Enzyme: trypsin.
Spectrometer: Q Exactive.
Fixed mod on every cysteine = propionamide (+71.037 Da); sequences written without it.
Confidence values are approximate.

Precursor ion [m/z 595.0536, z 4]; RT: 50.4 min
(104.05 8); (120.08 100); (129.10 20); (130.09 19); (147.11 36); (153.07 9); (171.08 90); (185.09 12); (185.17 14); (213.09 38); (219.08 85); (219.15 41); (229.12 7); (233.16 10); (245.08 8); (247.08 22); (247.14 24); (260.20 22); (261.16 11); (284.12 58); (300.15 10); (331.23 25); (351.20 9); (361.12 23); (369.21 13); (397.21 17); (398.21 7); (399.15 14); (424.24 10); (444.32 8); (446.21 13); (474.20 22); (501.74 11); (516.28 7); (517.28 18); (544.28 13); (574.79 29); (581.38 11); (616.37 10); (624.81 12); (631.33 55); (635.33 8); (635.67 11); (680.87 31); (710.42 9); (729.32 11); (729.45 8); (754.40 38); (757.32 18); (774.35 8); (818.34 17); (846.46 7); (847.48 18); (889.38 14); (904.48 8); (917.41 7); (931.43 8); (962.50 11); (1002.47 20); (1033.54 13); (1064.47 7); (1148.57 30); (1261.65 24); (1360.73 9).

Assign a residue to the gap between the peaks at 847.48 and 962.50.
Observed difference: 115.02. Matching residue: aspartate (D). Residue mass: 115.03.

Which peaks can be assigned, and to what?
147.11 (y1), 260.20 (y2), 331.23 (y3), 444.32 (y4), 581.38 (y5), 710.42 (y6), 847.48 (y7), 424.24 (y7++), 962.50 (y8), 1033.54 (y9), 517.28 (y9++), 1148.57 (y10), 574.79 (y10++), 1261.65 (y11), 631.33 (y11++), 1360.73 (y12), 680.87 (y12++), 754.40 (y13++), 846.46 (y15++), 635.33 (y17+++), 247.08 (b2), 361.12 (b4), 474.20 (b5), 757.32 (b8), 129.10 (y1-H2O), 130.09 (y1-NH3), 219.08 (a2), 446.21 (a5), 729.32 (a8), 185.09 (internal-PD-CO), 213.09 (internal-PD), 219.15 (internal-FV-CO), 229.12 (internal-ID), 233.16 (internal-LF-CO), 247.14 (internal-FV), 261.16 (internal-LF), 284.12 (internal-PDA), 300.15 (internal-DAL), 397.21 (internal-LPDA), 544.28 (internal-PDALF), 104.05 (imm. M), 120.08 (imm. F), 635.67 (y17+++ isotope)

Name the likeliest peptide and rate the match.
DMGGLPDALFVIDADHEHIAIK - very high

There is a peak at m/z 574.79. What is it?
The peak at m/z 574.79 is assigned to y10++, which represents the last 10 residues (DADHEHIAIK), charge 2+.

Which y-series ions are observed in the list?
y1, y2, y3, y4, y5, y6, y7, y8, y9, y10, y11, y12, y13, y15 and y17.